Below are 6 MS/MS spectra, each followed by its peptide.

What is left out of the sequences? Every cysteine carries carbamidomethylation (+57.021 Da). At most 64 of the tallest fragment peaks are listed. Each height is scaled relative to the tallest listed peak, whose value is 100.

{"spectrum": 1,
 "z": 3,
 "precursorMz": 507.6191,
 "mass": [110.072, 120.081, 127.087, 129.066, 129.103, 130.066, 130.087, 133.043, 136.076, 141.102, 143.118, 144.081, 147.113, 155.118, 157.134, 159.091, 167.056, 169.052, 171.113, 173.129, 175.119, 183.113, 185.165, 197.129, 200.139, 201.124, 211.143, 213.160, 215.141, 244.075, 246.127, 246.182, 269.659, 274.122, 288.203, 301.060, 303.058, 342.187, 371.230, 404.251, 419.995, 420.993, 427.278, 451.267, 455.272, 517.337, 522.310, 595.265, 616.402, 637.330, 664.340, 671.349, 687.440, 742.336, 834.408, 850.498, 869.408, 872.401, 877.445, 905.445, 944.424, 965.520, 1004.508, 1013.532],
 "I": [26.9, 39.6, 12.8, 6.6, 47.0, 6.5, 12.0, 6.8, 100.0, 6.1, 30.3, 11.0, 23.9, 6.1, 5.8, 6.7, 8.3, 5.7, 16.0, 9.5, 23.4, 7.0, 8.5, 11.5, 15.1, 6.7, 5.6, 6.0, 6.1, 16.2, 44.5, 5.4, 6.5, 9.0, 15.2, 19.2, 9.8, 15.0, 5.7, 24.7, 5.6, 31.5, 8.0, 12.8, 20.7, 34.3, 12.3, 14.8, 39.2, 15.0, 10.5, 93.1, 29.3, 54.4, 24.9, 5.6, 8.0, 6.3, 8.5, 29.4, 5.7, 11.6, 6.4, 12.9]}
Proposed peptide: RANITDYAVLGTVK [0.99]
Share of listed intensity explained: 56% | Bond coverage: 10 of 13 | Order not fixed by the main ion series: R1-N3, G11-T12
Fragment ions:
mz,ion
129.103,y1-H2O
130.087,y1-NH3
136.076,Imm-Y
143.118,int. AV-CO
147.113,y1
171.113,int. AV
173.129,int. TV-CO
183.113,int. TV-H2O
185.165,int. VL-CO
197.129,int. IT-H2O
201.124,int. TV
213.160,int. VL
215.141,int. IT
246.182,y2
269.659,b5-H2O++
342.187,b3
371.230,int. VLGT
404.251,y4
427.278,a4
455.272,b4
517.337,y5
616.402,y6
671.349,b6
687.440,y7
834.408,b7
850.498,y8
905.445,b8
965.520,y9
1004.508,b9

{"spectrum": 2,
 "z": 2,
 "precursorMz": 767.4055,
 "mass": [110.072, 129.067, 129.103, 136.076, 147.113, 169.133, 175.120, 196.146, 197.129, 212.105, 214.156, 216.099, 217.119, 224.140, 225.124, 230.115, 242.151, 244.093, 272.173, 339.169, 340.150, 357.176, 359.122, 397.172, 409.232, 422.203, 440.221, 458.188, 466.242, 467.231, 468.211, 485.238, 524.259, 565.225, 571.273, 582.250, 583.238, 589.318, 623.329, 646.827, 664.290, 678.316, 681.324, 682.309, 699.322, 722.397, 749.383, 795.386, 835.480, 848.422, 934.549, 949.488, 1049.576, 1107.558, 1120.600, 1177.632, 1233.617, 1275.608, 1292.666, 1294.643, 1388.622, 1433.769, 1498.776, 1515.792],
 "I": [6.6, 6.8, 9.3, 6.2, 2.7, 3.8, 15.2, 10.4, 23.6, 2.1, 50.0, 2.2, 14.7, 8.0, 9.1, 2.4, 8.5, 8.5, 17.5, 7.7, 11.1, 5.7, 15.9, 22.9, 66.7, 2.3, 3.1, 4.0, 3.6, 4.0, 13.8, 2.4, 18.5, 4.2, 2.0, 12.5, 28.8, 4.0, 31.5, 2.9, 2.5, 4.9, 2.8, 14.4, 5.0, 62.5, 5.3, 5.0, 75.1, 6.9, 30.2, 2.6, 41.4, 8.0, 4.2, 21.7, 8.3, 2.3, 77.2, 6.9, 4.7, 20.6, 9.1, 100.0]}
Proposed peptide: QIDGADVIVVDHPR [0.99]
Share of listed intensity explained: 73% | Bond coverage: 12 of 13 | Order not fixed by the main ion series: Q1-I2
Fragment ions:
mz,ion
110.072,Imm-H
129.067,int. GA
175.120,y1
214.156,a2
224.140,b2-H2O
225.124,b2-NH3
242.151,b2
244.093,int. DGA
272.173,y2
339.169,b3-H2O
340.150,b3-NH3
357.176,b3
359.122,int. DGAD
397.172,b4-NH3
409.232,y3
467.231,b5-H2O
468.211,b5-NH3
485.238,b5
524.259,y4
582.250,b6-H2O
583.238,b6-NH3
589.318,y11++
623.329,y5
646.827,y12++
681.324,b7-H2O
682.309,b7-NH3
699.322,b7
722.397,y6
795.386,b8-NH3
835.480,y7
934.549,y8
1049.576,y9
1107.558,b11-H2O
1120.600,y10
1177.632,y11
1292.666,y12

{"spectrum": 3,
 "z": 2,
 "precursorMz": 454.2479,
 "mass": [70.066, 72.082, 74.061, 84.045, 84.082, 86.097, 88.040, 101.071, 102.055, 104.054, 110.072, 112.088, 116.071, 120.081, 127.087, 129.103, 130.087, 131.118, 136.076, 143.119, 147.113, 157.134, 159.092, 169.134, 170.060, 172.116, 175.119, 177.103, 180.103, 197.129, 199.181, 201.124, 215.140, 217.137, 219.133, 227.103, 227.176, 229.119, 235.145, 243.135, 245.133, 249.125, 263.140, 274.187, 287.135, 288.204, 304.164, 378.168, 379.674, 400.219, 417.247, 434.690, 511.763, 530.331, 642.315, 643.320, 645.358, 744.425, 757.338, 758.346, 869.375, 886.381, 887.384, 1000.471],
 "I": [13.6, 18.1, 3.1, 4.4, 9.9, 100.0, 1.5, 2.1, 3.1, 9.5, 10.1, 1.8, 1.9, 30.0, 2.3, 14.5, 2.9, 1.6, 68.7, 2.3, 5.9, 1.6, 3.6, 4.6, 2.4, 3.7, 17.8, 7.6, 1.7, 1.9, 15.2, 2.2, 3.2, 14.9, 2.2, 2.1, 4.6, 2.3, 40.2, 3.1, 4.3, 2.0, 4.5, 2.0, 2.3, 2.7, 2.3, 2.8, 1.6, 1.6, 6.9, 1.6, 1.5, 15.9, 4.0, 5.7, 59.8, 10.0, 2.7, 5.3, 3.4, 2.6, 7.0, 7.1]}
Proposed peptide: YVDLLER [0.99]
Share of listed intensity explained: 66% | Bond coverage: 6 of 6 | Order not fixed by the main ion series: none
Fragment ions:
mz,ion
72.082,Imm-V
84.045,Imm-E-H2O
86.097,Imm-L/I
88.040,Imm-D
102.055,Imm-E
112.088,Imm-R-NH3
136.076,Imm-Y
175.119,y1
199.181,int. LL-CO
201.124,int. DL-CO
215.140,int. LE-CO
227.176,int. LL
229.119,int. DL
235.145,a2
243.135,int. LE
245.133,b2-H2O
263.140,b2
287.135,y2-NH3
304.164,y2
378.168,b3
400.219,y3-NH3
417.247,y3
530.331,y4
645.358,y5
744.425,y6

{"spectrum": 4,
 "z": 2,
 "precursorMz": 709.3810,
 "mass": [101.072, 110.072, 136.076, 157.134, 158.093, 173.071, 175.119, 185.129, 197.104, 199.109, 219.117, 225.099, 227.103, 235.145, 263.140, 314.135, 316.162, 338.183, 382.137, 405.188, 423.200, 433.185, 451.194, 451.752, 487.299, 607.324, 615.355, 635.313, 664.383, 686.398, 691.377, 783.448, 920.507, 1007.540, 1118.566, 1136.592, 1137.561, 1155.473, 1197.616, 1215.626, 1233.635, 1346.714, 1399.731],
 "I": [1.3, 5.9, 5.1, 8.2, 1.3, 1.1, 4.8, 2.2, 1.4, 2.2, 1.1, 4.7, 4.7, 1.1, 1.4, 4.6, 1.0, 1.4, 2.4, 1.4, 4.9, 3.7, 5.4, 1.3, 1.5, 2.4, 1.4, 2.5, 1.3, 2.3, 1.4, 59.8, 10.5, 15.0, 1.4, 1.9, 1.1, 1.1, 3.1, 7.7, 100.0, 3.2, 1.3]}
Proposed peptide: ALPESHPAQQALR [0.99]
Share of listed intensity explained: 88% | Bond coverage: 10 of 12 | Order not fixed by the main ion series: Q10-L12
Fragment ions:
mz,ion
101.072,Imm-Q
110.072,Imm-H
157.134,a2
158.093,y1-NH3
175.119,y1
185.129,b2
197.104,int. SH-CO
199.109,int. PE-CO
225.099,int. SH
227.103,int. PE
314.135,int. PES
451.194,int. PESH
487.299,y4
607.324,a6
615.355,y5
635.313,b6
686.398,y6
783.448,y7
920.507,y8
1007.540,y9
1118.566,y10-H2O
1136.592,y10
1215.626,y11-H2O
1233.635,y11
1346.714,y12

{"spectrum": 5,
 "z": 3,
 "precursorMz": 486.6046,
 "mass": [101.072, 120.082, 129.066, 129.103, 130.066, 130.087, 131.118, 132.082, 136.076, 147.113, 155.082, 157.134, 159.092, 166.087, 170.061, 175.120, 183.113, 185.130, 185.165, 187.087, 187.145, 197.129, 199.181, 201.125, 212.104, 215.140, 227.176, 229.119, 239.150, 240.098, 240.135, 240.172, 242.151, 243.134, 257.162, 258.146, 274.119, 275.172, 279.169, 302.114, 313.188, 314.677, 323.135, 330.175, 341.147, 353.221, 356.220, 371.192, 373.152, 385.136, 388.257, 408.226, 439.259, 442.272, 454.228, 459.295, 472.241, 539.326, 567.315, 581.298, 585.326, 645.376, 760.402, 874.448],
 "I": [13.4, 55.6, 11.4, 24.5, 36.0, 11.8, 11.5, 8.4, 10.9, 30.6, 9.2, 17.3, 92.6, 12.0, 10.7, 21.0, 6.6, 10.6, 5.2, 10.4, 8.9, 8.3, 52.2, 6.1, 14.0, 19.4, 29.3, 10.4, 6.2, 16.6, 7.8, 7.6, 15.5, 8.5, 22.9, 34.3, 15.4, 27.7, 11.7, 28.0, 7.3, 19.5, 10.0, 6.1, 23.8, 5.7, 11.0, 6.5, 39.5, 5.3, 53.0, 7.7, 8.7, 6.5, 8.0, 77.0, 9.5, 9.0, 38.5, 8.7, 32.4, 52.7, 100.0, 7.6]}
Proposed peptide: LLEQTLDWALQK [0.99]
Share of listed intensity explained: 72% | Bond coverage: 9 of 11 | Order not fixed by the main ion series: Q4-T5
Fragment ions:
mz,ion
101.072,Imm-Q
129.103,y1-H2O
130.087,y1-NH3
147.113,y1
157.134,int. AL-CO
159.092,Imm-W
185.130,int. AL
187.145,int. TL-CO
197.129,int. TL-H2O
199.181,a2
201.125,int. LD-CO
215.140,int. TL
227.176,b2
229.119,int. LD
242.151,int. LQ
243.134,int. LE
257.162,y2-H2O
258.146,y2-NH3
274.119,int. DW-CO
275.172,y2
302.114,int. DW
313.188,int. ALQ
314.677,y5-NH3++
356.220,b3
371.192,int. LEQ
373.152,int. DWA
388.257,y3
442.272,y4-NH3
459.295,y4
472.241,int. LEQT
567.315,b5-H2O
585.326,b5
645.376,y5
760.402,y6

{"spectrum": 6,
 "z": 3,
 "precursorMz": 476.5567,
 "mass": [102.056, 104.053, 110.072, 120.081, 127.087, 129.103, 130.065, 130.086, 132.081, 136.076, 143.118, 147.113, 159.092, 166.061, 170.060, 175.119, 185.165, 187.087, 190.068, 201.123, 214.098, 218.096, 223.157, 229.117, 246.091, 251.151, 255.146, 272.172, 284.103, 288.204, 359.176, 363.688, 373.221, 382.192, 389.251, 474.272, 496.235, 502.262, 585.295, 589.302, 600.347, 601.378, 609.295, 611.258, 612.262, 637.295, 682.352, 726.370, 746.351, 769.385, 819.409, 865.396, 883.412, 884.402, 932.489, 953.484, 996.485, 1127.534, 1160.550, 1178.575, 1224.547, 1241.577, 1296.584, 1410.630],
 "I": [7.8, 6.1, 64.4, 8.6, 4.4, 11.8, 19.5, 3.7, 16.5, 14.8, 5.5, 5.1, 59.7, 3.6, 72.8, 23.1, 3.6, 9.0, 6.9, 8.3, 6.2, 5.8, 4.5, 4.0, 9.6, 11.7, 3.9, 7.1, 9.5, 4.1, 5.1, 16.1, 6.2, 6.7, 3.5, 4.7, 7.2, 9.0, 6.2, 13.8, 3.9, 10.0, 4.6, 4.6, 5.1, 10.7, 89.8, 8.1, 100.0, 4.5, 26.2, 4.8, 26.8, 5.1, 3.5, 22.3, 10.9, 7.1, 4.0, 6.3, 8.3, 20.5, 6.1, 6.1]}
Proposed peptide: WNMLHPM(ox)ETPR [0.99]
Share of listed intensity explained: 61% | Bond coverage: 9 of 10 | Order not fixed by the main ion series: P6-M7
Fragment ions:
mz,ion
102.056,Imm-E
104.053,Imm-M
110.072,Imm-H
159.092,Imm-W
175.119,y1
218.096,int. NM-CO
223.157,int. LH-CO
246.091,int. NM
251.151,int. LH
255.146,y2-NH3
272.172,y2
284.103,b2-NH3
359.176,int. NML
373.221,y3
382.192,int. MLH
496.235,int. NMLH
502.262,y4
682.352,y6-CH4SO
746.351,y6
819.409,y7-CH4SO
865.396,y7-H2O
883.412,y7
932.489,y8-CH4SO
996.485,y8
1127.534,y9
1224.547,y10-NH3
1241.577,y10

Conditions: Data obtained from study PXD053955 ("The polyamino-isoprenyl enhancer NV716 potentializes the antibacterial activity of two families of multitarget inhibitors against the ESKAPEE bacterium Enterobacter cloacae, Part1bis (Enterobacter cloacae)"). The material is from Enterobacter cloacae. The sample was digested using trypsin. Measured on Q Exactive Plus. Fragment m/z values are singly charged equivalents where a charge could be assigned, and as recorded otherwise.